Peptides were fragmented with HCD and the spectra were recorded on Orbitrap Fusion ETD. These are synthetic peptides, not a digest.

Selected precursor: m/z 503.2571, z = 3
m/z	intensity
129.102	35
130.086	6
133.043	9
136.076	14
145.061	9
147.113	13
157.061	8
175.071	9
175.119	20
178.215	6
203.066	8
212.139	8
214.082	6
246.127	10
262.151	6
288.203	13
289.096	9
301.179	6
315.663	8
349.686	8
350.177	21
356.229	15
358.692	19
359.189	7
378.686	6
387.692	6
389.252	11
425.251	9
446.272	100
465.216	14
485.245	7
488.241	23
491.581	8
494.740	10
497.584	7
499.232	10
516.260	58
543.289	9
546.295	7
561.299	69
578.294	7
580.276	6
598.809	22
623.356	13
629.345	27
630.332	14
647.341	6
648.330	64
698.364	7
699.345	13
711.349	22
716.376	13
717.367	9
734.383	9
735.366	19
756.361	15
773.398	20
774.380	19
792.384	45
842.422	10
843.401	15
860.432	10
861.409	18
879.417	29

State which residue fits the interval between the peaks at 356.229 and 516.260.
A residue mass of 160.031, that of cysteine (C) with carbamidomethylation, matches the observed gap of 160.031.

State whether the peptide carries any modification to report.
Yes, it carries carbamidomethylation on C4.

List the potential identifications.
KVQC[Carbamidomethyl]LSGSSDGTIR
Reliability: firm
Not ruled out: nothing close

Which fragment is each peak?
133.043 (C(cam) immonium), 145.061 (int(SG)), 157.061 (int(SS-H2O)), 175.071 (int(SS)), 175.119 (y1), 203.066 (int(SD)), 288.203 (y2), 289.096 (int(QC[Carbamidomethyl])), 315.663 (y6-H2O^2+), 349.686 (b6-H2O^2+), 350.177 (b6-NH3^2+), 356.229 (b3), 358.692 (b6^2+), 359.189 (b6^2+ isotope), 378.686 (b7-NH3^2+), 387.692 (y8-H2O^2+), 389.252 (y3), 446.272 (y4), 488.241 (y10-NH3^2+), 497.584 (parent-NH3^3+), 499.232 (b4-NH3), 516.260 (b4), 543.289 (y5-H2O), 561.299 (y5), 629.345 (b5), 648.330 (y6), 698.364 (b6-H2O), 699.345 (b6-NH3), 716.376 (b6), 735.366 (y7), 773.398 (b7), 774.380 (y8-H2O), 792.384 (y8), 842.422 (b8-H2O), 843.401 (b8-NH3), 860.432 (b8), 861.409 (y9-H2O), 879.417 (y9)

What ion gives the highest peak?
You are looking at y4 at m/z 446.272, which corresponds to the last 4 residues (GTIR), charge 1+.

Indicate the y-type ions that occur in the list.
y1, y2, y3, y4, y5, y6, y7, y8 and y9.

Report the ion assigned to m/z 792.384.
For m/z 792.384, the assignment is y8: the last 8 residues (GSSDGTIR), charge 1+.